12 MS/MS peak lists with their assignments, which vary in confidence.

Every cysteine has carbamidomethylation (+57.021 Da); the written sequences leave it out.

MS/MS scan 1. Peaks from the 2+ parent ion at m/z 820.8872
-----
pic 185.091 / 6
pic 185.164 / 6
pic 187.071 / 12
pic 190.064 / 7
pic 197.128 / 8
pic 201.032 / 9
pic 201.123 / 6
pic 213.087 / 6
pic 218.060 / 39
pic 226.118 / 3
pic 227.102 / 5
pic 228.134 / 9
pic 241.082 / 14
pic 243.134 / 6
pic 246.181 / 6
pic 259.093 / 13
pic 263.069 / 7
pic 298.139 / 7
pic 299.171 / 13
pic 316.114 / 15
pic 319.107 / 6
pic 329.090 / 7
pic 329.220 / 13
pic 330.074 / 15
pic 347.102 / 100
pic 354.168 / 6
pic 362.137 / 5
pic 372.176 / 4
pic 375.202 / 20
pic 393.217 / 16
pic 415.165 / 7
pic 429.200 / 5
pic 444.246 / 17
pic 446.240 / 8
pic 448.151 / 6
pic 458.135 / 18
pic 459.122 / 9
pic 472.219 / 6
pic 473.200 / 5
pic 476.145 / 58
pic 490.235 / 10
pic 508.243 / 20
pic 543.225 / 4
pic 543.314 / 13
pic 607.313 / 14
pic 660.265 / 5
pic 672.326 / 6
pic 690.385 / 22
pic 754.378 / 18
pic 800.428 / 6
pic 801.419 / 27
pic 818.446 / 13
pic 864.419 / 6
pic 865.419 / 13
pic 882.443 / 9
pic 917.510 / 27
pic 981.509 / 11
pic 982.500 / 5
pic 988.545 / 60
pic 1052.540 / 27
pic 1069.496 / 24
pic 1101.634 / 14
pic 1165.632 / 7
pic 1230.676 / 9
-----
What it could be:
1) CGEEIAVQFVDM(ox)VK (99%)
Precursor mass error: +0.8 ppm
Share of listed intensity explained: 80%
Order not shown by the fragments: C1-G2, V13-K14
Peak annotations: 347.102 is b3, 988.545 is y9-CH4SO, 476.145 is b4, 218.060 is b2, 1052.540 is y9, 917.510 is y8-CH4SO, 690.385 is y6-CH4SO, 375.202 is internal VQF, 508.243 is y4, 754.378 is y6, 458.135 is b4-H2O, 444.246 is y4-CH4SO, 393.217 is y3, 316.114 is internal GEE, 1101.634 is y10-CH4SO, 241.082 is internal EE-H2O, 607.313 is y5, 329.220 is y3-CH4SO, 865.419 is y7-NH3, 299.171 is internal AVQ, 543.314 is y5-CH4SO, 818.446 is y7-CH4SO, 259.093 is internal EE, 187.071 is internal GE, 981.509 is y8, 490.235 is y4-H2O, 1230.676 is y11-CH4SO, 228.134 is internal VQ, 882.443 is y7, 446.240 is internal AVQF, 1165.632 is y10, 329.090 is b3-H2O, 263.069 is internal DM(ox), 190.064 is a2, 448.151 is a4, 246.181 is y2, 319.107 is a3, 354.168 is internal EEI-H2O, 243.134 is internal EI, 362.137 is internal VDM(ox), 429.200 is internal GEEI, 660.265 is b6, 372.176 is internal EEI

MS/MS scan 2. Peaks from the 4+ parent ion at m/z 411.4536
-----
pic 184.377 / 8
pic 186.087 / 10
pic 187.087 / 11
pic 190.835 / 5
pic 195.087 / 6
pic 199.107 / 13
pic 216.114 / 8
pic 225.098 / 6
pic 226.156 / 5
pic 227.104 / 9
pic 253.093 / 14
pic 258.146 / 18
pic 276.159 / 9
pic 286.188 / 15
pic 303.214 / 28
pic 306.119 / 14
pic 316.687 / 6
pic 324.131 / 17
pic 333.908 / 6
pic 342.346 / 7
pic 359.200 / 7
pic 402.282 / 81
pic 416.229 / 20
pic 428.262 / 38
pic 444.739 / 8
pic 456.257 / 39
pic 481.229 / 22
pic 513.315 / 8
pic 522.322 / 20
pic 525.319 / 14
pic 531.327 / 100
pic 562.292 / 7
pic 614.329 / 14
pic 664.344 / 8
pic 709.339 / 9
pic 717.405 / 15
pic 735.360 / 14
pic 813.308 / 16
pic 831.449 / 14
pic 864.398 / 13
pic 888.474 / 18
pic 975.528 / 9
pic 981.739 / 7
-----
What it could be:
1) LADHGSSSGGGWEVKR (90%)
Precursor mass error: -0.4 ppm
Share of listed intensity explained: 50%
Order not shown by the fragments: L1-S8, K15-R16
Peak annotations: 531.327 is y4, 402.282 is y3, 303.214 is y2, 416.229 is y7²⁺, 888.474 is y8, 324.131 is internal ADH, 286.188 is y2-NH3, 717.405 is y5, 831.449 is y7, 253.093 is internal DH, 444.739 is y8²⁺, 513.315 is y4-H2O, 359.200 is y5²⁺, 195.087 is internal HG, 225.098 is internal DH-CO

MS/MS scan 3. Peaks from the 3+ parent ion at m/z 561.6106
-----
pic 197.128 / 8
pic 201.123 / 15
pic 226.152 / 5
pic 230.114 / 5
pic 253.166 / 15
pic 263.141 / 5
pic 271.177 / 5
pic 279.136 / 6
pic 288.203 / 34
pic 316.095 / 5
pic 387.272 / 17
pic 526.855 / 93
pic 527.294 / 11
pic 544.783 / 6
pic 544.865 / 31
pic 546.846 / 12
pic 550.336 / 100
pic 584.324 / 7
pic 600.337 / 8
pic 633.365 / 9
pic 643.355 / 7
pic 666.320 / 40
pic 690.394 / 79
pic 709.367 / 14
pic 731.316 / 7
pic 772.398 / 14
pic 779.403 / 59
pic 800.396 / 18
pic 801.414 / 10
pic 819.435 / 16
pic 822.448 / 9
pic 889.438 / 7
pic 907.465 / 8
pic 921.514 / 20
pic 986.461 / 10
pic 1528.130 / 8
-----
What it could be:
1) LRQEGSEEGM(ox)YVLR (99%)
Precursor mass error: +0.4 ppm
Share of listed intensity explained: 45%
Order not shown by the fragments: L1-E4, S6-E7, E8-G9, L13-R14
Peak annotations: 550.336 is y4, 690.394 is y6-CH4SO, 288.203 is y2, 800.396 is b7, 387.272 is y3, 819.435 is y7-CH4SO, 253.166 is b2-NH3, 772.398 is a7, 527.294 is b4, 986.461 is b9, 584.324 is b5, 271.177 is y2-NH3

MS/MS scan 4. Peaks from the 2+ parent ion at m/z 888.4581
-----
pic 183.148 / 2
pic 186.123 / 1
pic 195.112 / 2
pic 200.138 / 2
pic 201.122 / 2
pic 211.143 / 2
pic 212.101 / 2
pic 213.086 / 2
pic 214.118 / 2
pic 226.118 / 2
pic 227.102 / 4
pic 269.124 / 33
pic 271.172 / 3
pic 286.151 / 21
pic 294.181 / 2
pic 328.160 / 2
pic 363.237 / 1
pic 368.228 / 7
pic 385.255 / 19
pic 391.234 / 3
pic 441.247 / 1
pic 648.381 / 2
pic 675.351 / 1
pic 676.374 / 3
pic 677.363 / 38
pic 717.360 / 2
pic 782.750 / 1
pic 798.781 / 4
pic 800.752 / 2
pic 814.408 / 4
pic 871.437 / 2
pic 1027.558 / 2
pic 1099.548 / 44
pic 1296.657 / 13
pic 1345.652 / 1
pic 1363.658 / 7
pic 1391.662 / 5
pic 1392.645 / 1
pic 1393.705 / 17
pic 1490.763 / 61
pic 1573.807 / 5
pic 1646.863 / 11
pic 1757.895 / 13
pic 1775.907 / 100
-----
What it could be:
1) ERPPPVPNPDYEPIR (99%)
Precursor mass error: +0.8 ppm
Share of listed intensity explained: 89%
Order not shown by the fragments: P5-V6, P7-D10, Y11-E12, P13-R15
Peak annotations: 1775.907 is prec, 1490.763 is y13, 1099.548 is b10, 677.363 is y5, 269.124 is b2-NH3, 286.151 is b2, 385.255 is y3, 1393.705 is y12, 1296.657 is y11, 1646.863 is y14, 368.228 is y3-NH3, 1363.658 is a12, 1391.662 is b12, 227.102 is internal EP, 271.172 is y2-NH3, 676.374 is b6, 391.234 is internal PPPV, 183.148 is internal PI-CO, 294.181 is internal PPV, 195.112 is internal PP, 212.101 is internal PN, 213.086 is internal PD, 871.437 is y7-H2O, 211.143 is internal PI, 648.381 is a6

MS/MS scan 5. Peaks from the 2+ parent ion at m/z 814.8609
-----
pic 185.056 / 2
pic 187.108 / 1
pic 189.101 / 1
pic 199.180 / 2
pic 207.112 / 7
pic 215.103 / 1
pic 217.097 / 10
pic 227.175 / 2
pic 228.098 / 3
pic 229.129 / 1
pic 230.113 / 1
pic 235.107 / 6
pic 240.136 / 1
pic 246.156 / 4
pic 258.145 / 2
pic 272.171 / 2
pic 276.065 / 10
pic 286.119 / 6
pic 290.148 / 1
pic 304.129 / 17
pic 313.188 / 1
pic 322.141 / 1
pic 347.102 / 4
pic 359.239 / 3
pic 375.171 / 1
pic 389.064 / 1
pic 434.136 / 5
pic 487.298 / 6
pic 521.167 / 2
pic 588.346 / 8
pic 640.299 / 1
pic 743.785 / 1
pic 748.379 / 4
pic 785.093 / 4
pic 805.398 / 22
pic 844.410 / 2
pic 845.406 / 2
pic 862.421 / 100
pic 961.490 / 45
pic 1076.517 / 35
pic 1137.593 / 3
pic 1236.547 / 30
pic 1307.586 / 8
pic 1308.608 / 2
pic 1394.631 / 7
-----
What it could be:
1) FSSACDVGGCTGALAR (99%)
Precursor mass error: -0.6 ppm
Share of listed intensity explained: 90%
Order not shown by the fragments: F1-S2, G12-A13, A15-R16
Peak annotations: 862.421 is y9, 961.490 is y10, 1076.517 is y11, 1236.547 is y12, 805.398 is y8, 304.129 is b3-H2O, 217.097 is b2-H2O, 276.065 is internal CD, 588.346 is y6, 1307.586 is y13, 207.112 is a2, 1394.631 is y14, 487.298 is y5, 235.107 is b2, 434.136 is internal SACD, 347.102 is internal ACD, 246.156 is y2, 748.379 is y7, 359.239 is y3, 844.410 is y9-H2O, 215.103 is internal DV, 322.141 is b3, 313.188 is internal GALA, 229.129 is y2-NH3, 230.113 is internal TGA, 375.171 is b4-H2O, 187.108 is internal DV-CO

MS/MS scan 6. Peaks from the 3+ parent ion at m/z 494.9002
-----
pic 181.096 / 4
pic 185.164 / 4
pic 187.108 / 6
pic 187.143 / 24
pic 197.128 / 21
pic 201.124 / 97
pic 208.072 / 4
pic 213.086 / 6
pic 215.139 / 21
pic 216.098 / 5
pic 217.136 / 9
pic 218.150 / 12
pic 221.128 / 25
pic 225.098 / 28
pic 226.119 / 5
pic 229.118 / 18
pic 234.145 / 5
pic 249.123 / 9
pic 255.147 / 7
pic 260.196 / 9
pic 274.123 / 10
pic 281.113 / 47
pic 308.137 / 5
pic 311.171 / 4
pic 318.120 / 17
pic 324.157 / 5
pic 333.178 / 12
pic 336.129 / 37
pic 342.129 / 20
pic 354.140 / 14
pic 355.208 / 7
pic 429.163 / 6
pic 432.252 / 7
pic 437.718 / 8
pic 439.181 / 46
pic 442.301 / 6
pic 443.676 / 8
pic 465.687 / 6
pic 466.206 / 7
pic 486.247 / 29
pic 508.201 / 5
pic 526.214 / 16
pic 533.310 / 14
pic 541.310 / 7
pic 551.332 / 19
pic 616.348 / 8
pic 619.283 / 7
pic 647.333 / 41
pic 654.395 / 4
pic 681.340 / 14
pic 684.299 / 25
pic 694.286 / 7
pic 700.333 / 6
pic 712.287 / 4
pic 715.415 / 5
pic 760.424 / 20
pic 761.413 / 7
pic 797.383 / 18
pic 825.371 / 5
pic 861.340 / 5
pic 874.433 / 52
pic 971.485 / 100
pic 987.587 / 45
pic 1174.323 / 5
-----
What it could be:
1) GTESHPPEDSWLK (90%)
Precursor mass error: +0.1 ppm
Share of listed intensity explained: 34%
Order not shown by the fragments: G1-H5, P7-D9, S10-W11, L12-K13
Peak annotations: 971.485 is y8, 874.433 is y7, 439.181 is internal PPED, 336.129 is internal ESH-H2O, 486.247 is y8²⁺, 342.129 is internal PED, 526.214 is internal PPEDS, 354.140 is internal ESH, 533.310 is y4, 260.196 is y2, 437.718 is y7²⁺, 429.163 is internal PEDS, 324.157 is internal PPE

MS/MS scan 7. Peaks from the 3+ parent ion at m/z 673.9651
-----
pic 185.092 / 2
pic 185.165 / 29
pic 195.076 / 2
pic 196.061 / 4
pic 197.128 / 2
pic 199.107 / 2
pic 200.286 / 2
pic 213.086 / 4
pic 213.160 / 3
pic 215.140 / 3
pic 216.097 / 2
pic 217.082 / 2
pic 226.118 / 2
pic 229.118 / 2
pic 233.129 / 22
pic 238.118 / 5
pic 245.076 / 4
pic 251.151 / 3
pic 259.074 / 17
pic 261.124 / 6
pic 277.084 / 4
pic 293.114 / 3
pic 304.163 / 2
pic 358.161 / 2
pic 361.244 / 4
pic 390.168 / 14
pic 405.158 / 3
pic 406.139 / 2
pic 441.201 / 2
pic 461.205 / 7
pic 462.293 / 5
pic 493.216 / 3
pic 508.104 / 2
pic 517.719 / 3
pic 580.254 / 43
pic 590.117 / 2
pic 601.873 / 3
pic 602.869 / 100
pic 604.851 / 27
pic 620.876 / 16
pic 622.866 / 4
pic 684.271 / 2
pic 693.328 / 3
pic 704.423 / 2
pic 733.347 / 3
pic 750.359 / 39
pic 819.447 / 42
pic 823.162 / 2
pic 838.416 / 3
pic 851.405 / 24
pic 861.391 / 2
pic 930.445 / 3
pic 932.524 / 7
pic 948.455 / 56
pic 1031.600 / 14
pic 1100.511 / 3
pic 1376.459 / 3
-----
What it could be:
1) EM(ox)FPYEASTPTGISASCR (90%)
Precursor mass error: +1.0 ppm
Share of listed intensity explained: 39%
Order not shown by the fragments: E1-M2, F3-Y5, E6-T9, A15-R18
Peak annotations: 948.455 is y9, 580.254 is y5, 750.359 is y7, 851.405 is y8, 259.074 is b2-H2O, 390.168 is internal PYE, 461.205 is internal PYEA, 277.084 is b2, 213.086 is b2-CH4SO, 405.158 is y3-NH3, 493.216 is y4, 930.445 is y9-H2O, 693.328 is y6, 684.271 is b5, 406.139 is b3-H2O

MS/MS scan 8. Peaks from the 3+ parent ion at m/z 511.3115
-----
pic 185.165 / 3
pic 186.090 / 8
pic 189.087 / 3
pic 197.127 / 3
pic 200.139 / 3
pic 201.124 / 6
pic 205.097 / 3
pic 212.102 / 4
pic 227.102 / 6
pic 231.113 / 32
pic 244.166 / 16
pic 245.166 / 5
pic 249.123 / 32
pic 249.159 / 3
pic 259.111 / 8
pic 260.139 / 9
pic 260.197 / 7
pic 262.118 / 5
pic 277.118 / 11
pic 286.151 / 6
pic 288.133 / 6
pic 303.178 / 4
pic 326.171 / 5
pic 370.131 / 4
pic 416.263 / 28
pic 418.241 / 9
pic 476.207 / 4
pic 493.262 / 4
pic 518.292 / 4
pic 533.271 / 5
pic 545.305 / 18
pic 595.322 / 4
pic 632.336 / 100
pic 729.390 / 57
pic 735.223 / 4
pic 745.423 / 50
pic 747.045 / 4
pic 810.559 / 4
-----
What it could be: none found

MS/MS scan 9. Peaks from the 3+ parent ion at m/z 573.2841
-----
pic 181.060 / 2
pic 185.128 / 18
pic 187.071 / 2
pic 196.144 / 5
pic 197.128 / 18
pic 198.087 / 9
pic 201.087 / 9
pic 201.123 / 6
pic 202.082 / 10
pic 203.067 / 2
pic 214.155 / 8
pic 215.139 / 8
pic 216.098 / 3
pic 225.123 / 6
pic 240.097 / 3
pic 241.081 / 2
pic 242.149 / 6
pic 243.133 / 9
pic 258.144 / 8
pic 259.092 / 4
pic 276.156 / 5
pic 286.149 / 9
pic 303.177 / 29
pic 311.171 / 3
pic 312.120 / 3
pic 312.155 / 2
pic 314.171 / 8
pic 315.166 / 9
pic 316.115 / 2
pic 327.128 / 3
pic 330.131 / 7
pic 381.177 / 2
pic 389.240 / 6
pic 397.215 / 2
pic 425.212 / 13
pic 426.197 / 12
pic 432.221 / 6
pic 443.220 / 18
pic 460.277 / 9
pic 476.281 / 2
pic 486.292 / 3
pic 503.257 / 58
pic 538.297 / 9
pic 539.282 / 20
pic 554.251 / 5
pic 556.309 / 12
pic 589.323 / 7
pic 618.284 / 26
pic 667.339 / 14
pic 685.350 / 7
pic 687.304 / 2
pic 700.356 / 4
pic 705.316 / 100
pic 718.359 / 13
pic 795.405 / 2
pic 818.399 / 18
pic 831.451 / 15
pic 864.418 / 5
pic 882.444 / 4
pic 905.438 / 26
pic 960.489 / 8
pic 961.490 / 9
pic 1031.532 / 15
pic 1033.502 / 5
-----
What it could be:
1) QISNLQQSISDAEQR via the M+1 peak (90%)
Share of listed intensity explained: 67%
Order not shown by the fragments: Q1-I2, S3-N4, Q14-R15
Peak annotations: 705.316 is y6, 503.257 is y4, 303.177 is y2, 618.284 is y5, 905.438 is y8, 539.282 is b5-NH3, 443.220 is b4, 818.399 is y7, 667.339 is b6-NH3, 425.212 is b4-H2O, 426.197 is b4-NH3, 556.309 is b5, 202.082 is internal SN, 198.087 is internal QS-H2O, 315.166 is internal ISN, 286.149 is y2-NH3, 201.087 is internal AE, 538.297 is b5-H2O, 214.155 is a2, 242.149 is b2, 432.221 is y3, 225.123 is b2-NH3, 201.123 is internal IS, 311.171 is b3-H2O, 216.098 is internal QS, 795.405 is b7-NH3, 312.155 is b3-NH3, 203.067 is internal SD, 316.115 is internal DAE, 687.304 is y6-H2O, 187.071 is internal DA

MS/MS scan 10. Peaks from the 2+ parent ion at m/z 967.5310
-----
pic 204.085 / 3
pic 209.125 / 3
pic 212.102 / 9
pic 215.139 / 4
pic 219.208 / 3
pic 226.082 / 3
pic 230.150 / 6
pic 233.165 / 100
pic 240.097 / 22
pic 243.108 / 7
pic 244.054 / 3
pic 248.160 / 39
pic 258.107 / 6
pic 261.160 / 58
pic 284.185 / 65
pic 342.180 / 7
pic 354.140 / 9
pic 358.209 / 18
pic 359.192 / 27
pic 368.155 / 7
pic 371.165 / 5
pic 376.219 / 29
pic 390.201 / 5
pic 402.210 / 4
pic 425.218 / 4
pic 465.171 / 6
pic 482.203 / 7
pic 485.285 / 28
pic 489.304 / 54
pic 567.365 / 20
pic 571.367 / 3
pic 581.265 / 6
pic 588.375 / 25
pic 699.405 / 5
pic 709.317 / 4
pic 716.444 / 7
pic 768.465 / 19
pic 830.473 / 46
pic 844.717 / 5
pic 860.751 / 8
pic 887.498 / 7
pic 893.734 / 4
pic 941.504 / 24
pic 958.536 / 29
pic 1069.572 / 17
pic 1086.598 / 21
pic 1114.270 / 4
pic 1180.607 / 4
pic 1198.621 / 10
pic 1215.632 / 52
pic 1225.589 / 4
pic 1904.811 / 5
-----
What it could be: unidentified

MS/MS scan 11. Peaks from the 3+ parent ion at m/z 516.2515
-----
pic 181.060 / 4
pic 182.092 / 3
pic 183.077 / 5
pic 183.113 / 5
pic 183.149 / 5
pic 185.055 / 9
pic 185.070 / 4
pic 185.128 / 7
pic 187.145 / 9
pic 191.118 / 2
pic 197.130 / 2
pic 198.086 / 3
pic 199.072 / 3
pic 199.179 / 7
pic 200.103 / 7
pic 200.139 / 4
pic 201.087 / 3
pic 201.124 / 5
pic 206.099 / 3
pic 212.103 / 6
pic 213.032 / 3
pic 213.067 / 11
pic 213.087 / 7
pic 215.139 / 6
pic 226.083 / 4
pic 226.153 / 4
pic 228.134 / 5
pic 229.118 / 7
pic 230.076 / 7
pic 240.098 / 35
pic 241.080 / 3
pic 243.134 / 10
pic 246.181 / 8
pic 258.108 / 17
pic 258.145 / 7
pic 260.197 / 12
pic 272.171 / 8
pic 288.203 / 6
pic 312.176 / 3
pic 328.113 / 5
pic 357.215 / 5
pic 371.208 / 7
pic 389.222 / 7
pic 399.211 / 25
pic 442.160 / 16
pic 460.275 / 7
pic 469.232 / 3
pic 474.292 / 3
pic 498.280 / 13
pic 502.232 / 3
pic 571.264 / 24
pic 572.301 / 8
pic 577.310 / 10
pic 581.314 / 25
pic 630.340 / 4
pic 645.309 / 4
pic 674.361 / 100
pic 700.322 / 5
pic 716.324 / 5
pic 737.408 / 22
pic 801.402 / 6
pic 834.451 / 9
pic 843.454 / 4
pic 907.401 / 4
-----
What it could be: no confident match

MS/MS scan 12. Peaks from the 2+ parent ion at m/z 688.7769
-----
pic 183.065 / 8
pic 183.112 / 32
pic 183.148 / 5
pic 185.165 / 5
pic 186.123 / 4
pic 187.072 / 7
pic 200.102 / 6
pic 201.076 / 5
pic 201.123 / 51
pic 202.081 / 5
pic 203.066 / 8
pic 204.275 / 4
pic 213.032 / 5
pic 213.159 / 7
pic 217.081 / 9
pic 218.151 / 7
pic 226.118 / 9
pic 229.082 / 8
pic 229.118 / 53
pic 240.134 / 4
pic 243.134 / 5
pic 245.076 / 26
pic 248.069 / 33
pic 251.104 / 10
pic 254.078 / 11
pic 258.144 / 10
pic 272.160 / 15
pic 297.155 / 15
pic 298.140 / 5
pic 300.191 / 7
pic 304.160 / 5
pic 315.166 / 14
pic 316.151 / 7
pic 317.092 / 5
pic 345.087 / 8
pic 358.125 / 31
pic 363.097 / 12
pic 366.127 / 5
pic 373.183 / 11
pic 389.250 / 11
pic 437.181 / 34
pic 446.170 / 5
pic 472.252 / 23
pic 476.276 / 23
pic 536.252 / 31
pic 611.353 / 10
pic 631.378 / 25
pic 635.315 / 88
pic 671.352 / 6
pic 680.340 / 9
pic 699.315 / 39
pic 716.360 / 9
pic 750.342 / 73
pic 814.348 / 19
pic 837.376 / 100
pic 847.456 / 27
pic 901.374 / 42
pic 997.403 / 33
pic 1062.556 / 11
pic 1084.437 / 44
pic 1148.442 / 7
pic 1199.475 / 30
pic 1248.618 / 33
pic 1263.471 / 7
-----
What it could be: no reliable match

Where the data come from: Source species: Homo sapiens. Cleavage enzyme: trypsin. Instrument of acquisition: Q Exactive. Peaks come from MaxQuant's processed lists, in which most multiply charged fragments are given as 1+.